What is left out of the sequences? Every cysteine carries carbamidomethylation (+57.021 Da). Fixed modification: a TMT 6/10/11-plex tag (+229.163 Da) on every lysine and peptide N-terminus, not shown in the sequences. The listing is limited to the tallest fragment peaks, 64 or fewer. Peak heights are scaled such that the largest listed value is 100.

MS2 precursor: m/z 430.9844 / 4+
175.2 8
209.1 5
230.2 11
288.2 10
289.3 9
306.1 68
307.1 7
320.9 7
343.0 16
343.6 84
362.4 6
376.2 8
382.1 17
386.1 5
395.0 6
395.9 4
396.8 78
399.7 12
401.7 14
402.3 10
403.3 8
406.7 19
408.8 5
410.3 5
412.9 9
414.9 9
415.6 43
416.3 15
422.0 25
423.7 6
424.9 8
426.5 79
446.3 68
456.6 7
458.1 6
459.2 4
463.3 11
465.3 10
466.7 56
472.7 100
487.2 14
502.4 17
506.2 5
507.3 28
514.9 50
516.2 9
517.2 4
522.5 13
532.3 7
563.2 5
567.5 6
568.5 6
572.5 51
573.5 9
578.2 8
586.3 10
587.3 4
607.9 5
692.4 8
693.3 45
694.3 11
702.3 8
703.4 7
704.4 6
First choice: NYADHVKEMR, near certain, 98%
Modified residues: only the fixed ones
Chemical formula: C69[13C]8H123N19[15N]2O21S
Calculated monoisotopic mass: 1719.9132 Da
Protein: Oxaloacetate tautomerase FAHD1, mitochondrial (Fahd1, Q6AYQ8)
Position in protein: 23-32
Observed mass: 1719.908 Da
Order not shown by the fragments: N1-Y2, K7-E8
Assignments: 175.2 y1+ | 306.1 y2+ | 343.6 y6+++ | 382.1 y7+++ | 396.8 y4++ | 406.7 b5-H2O++ | 415.6 b5++ | 426.5 precursor-H2O++++ | 446.3 y5++ | 465.3 b6++ | 472.7 b8+++ | 507.3 b2+ | 514.9 y6++ | 572.5 y7++ | 578.2 b3+ | 607.9 y8++ | 693.3 b4+ | 694.3 b4+ iso1

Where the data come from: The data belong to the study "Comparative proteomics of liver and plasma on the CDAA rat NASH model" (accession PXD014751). Species sampled: Rattus norvegicus. Sample conditions: strain: Han Wistar (RjHan:WI); time: 12 weeks on diet; diet: CDAA and CSAA animals mixed in one TMT plex. The protease used was trypsin. Instrument: Orbitrap Fusion Lumos, CID. Fragment m/z values are accurate only to about 0.5.